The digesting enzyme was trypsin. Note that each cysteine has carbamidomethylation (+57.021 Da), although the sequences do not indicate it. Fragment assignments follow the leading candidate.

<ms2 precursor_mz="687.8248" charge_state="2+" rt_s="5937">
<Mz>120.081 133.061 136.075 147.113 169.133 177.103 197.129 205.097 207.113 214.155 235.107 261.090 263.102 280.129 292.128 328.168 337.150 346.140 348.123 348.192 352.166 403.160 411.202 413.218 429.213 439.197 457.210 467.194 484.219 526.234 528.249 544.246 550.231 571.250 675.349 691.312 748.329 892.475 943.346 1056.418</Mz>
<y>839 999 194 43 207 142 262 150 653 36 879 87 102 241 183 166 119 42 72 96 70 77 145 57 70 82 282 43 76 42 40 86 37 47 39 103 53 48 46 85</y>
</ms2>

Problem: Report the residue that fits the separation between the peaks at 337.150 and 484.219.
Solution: Here the gap is 147.069, a match for phenylalanine (F) with its residue mass of 147.068.

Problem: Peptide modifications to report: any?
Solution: No, there is none to report.

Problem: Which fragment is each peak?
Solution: 133.061 (y1), 280.129 (y2), 337.150 (y3), 484.219 (y4), 571.250 (y5), 235.107 (b2), 348.192 (b3), 675.349 (b6), 263.102 (y2-NH3), 467.194 (y4-NH3), 207.113 (a2), 169.133 (PV-CO internal), 177.103 (FG-CO internal), 197.129 (PV internal), 205.097 (FG internal), 261.090 (ME internal), 292.128 (SFG internal), 328.168 (PVM internal), 348.123 (MES internal), 352.166 (FGF internal), 439.197 (SFGF internal), 457.210 (PVME internal), 544.246 (PVMES internal), 691.312 (PVMESF internal), 120.081 (immonium F), 136.075 (immonium Y)

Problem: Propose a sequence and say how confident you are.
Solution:
#1 AYLPVMESFGFN, 99%

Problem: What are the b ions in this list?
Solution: b2, b3 and b6.

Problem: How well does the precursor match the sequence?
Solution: Computed m/z 687.8236, giving +1.8 ppm error.